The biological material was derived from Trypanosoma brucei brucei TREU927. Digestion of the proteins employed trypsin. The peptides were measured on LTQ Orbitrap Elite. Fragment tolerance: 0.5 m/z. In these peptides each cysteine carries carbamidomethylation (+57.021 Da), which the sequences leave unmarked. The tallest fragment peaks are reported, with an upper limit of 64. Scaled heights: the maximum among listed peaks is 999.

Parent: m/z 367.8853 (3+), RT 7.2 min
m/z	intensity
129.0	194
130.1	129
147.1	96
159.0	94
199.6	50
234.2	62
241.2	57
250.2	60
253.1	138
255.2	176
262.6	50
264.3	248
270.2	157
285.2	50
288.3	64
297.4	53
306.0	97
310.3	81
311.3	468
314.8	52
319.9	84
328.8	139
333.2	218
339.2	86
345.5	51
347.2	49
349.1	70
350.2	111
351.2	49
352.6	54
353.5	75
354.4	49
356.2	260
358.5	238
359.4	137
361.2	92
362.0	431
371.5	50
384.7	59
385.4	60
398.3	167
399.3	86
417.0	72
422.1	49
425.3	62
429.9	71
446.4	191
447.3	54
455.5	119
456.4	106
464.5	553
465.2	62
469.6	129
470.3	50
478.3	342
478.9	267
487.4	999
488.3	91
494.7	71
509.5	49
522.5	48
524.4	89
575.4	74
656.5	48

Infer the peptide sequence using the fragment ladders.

Since the precursor at m/z 367.8853 has charge 3+, its neutral mass is 1100.634 Da.

From the C-terminus, the y series, with water plus one proton (19.018) as its origin:
y1 147.1: +128.1 = K/Q
y2 333.2: +186.1 = W
y3 446.4: +113.2 = L/I
y4 575.4: +129.0 = E
Going from the last y ion to the whole peptide (MH+): 526.2 = a stretch of undetermined residues

b ions in order from the N-terminus, measured from a proton (1.007):
b2 270.2: +269.2 = a gap that may be L/I + R (this step gives no order)
b3 398.3: +128.1 = K/Q
b5 656.5: +258.2 = maybe E + E
From: last b ion; to: whole peptide (MH+ - H2O); difference: 427.1 = a stretch of undetermined residues

Across the two ladders, b 398.3 to the complement of y 575.4: 128.9 = E

Result: {269.2}(K/Q)EELW(K/Q), incomplete where a mass is shown. Each L may be isoleucine.

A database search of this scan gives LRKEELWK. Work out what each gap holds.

269.2 = LR (calculated 269.185)
Its calculated mass is 1100.634 Da, and the precursor gives 1100.634.

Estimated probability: 0.99
Fragment ions:
362.0	prec-H2O+++
478.3	b7++
264.3	b4++
333.2	y2
446.4	y3
255.2	b4-H2O++
398.3	b3
270.2	b2
328.8	b5++
253.1	b2-NH3
147.1	y1
159.0	imm W
575.4	y4
288.3	y4++
385.4	b6++
447.3	y3 M+1
656.5	b5